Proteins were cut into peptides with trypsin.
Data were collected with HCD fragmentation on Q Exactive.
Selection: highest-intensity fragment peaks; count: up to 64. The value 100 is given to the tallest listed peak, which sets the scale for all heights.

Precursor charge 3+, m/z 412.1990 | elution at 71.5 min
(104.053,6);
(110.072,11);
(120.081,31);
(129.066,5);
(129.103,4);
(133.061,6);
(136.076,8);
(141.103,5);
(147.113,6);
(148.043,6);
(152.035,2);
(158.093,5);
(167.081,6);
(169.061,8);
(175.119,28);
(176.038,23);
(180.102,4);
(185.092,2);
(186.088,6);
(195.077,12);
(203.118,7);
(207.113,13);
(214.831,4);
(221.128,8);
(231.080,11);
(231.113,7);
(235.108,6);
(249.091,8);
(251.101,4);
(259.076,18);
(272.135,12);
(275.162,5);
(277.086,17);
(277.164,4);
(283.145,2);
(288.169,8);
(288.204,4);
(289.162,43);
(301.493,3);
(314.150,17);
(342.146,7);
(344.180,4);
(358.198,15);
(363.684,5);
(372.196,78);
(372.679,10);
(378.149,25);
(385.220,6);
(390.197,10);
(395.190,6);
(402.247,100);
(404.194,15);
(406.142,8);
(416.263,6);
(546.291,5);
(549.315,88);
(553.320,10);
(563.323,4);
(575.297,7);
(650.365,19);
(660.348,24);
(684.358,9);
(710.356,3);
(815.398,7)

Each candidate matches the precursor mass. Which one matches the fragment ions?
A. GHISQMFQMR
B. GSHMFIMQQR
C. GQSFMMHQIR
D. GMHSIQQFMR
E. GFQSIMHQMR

C, sequence GQSFMMHQIR.

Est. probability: 99%
Fragment matches: imm. M 104.05, imm. H 110.07, imm. F 120.08, a2+ 158.09, b2-NH3+ 169.06, y1+ 175.12, b2+ 186.09, y4++ 277.16, y2+ 288.20, y3+ 416.26, y4+ 553.32, y5+ 684.36, y6+ 815.40